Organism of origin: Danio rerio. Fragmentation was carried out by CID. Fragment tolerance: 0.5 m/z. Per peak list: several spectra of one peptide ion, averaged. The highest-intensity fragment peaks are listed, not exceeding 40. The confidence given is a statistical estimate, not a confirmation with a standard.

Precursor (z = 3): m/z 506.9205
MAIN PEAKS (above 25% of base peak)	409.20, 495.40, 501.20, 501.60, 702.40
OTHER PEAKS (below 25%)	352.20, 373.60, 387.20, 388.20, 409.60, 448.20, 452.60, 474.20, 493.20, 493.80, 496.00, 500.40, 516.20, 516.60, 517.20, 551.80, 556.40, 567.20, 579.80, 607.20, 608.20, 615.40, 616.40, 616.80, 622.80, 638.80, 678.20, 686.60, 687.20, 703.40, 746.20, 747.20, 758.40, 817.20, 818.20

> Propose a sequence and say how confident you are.
1. IEDEQMASVQLQK: 0.99

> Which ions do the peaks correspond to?
388.20 y3 | 516.20 y4 | 615.40 y5 | 702.40 y6 | 387.20 y7(2+) | 638.80 y11(2+) | 746.20 b6 | 373.60 b6(2+) | 817.20 b7 | 409.20 b7(2+) | 622.80 b11(2+) | 493.20 b9-18(2+) | 501.20 parent-18(3+) | 747.20 b6 13C

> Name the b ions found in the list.
b6, b7 and b11.

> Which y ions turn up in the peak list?
y3, y4, y5, y6, y7 and y11.

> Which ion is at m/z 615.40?
At m/z 615.40: y5, corresponding to the last 5 residues (VQLQK), charge 1+.